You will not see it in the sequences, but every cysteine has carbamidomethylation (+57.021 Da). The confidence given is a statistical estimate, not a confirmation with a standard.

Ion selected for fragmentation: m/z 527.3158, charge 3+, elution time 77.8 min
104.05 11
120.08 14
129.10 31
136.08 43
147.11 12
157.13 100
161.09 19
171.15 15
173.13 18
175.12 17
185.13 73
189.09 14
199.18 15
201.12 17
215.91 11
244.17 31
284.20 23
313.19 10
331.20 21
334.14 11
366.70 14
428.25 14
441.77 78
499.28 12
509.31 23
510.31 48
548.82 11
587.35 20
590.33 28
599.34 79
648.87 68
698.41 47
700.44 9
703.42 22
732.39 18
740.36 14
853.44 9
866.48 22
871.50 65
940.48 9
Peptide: ALVVTVDAPVLGNRR (firm)
Precursor error: +3.2 ppm; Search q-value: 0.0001; Source protein: 2-Hydroxyacid oxidase 2 (Hao2, Q9NYQ2); Organism: Mus musculus; Residues whose order the peaks leave open: A1-L2, A8-R14
Peak identities: 175.12 is y1, 441.77 is y8²⁺, 499.28 is y9²⁺, 548.82 is y10²⁺, 599.34 is y11²⁺, 648.87 is y12²⁺, 185.13 is b2, 284.20 is b3, 698.41 is b7, 703.42 is b14²⁺, 590.33 is y11-H2O²⁺, 157.13 is a2, 173.13 is int. VT-CO, 201.12 is int. VT

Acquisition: The analysed material came from Mus musculus. Protease: trypsin. Setup: Q Exactive HF-X, HCD.